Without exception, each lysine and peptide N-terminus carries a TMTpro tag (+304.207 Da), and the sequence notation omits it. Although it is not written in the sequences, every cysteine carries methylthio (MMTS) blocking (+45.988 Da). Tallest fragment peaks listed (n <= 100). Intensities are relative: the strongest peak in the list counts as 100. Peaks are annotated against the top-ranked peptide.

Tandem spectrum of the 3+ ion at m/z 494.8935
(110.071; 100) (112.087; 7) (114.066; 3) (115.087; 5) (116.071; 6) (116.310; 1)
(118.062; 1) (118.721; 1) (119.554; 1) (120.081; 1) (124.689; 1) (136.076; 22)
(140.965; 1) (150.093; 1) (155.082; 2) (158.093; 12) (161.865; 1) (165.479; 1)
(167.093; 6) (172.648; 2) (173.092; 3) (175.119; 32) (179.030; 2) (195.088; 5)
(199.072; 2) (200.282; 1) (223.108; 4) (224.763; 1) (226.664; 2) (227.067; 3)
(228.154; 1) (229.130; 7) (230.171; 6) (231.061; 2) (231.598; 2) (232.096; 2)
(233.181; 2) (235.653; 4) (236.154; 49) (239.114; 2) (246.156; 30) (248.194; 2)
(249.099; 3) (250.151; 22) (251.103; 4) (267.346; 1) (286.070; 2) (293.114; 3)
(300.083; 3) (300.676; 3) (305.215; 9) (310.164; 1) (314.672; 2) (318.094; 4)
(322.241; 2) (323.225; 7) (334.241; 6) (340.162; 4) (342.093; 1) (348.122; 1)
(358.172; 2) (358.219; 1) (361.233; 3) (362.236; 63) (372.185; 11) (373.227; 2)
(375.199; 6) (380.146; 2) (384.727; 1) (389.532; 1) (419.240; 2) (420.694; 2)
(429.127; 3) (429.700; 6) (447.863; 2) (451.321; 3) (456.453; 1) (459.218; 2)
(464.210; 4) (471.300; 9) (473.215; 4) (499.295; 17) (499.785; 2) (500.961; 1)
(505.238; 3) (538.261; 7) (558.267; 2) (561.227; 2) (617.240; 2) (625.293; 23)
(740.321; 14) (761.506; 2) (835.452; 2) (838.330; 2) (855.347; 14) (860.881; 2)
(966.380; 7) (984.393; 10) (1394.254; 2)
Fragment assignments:
175.119 → y1
246.156 → y2
375.199 → y3
538.261 → y4
625.293 → y5
740.321 → y6
855.347 → y7
984.393 → y8
561.227 → y9++
362.236 → b1
499.295 → b2
250.151 → b2++
314.672 → b3++
372.185 → b4++
429.700 → b5++
473.215 → b6++
158.093 → y1-NH3
229.130 → y2-NH3
358.172 → y3-NH3
966.380 → y8-H2O
420.694 → b5-H2O++
464.210 → b6-H2O++
334.241 → a1
471.300 → a2
223.108 → SY-CO internal
231.061 → DD internal
251.103 → SY internal
293.114 → YE internal
300.083 → DDS-H2O internal
318.094 → DDS internal
380.146 → SYE internal
110.071 → imm(H)
112.087 → imm(R-NH3)
136.076 → imm(Y)
305.215 → whole tag
Peptide matches:
- GHEDDSYEAR [firm]
Error: -8.1 ppm | Backbone bonds with an ion: 9 of 9 | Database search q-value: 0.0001 | Taxon: Homo sapiens | Neutral mass: 1481.659 Da | Residues whose order the peaks leave open: none

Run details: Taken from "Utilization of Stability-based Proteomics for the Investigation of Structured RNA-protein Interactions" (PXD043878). This one is from Homo sapiens. The sample: strain: LNCaP; material: nuclear lysate. Digestion protease: trypsin. Precursors were fragmented using HCD; instrument: Orbitrap Exploris 480.